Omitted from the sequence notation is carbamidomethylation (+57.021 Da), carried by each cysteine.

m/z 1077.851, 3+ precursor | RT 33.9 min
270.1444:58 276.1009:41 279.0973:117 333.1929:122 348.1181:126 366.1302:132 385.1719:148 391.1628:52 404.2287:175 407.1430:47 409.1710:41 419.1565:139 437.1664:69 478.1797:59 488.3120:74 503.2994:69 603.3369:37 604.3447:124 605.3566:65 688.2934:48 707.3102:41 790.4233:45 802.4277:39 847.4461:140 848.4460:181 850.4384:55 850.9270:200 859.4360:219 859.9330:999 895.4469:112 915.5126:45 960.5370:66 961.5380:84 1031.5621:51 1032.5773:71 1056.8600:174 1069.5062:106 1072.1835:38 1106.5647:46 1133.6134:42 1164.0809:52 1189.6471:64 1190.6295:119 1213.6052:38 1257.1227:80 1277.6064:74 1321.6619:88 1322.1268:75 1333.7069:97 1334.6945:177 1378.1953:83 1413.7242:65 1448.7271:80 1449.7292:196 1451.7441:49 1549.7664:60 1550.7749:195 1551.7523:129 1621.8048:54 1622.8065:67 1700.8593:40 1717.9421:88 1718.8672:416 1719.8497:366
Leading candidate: M(+15.99)QMALESVDHTAASIEEEAEKIQAN(+0.98)ELVK
Posterior probability: 0.55
Other contenders: MQM(+15.99)ALESVDHTAASIEEEAEKIQAN(+0.98)ELVK (0.15); anything else (0.30)
Observed mass: 3230.531 Da
Peak assignments, assuming the first: y4 (488.3120); y5 (603.3369); y7 (802.4277); y8 (915.5126); b2 (276.1009); b3 (407.1430); b4 (478.1797); p-NH3+++ (1072.1835)

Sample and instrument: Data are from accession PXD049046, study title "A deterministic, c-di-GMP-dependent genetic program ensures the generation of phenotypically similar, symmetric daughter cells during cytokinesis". Organism: Myxococcus xanthus. Digest: trypsin. Instrument: Orbitrap Exploris 480 (fragmentation by HCD).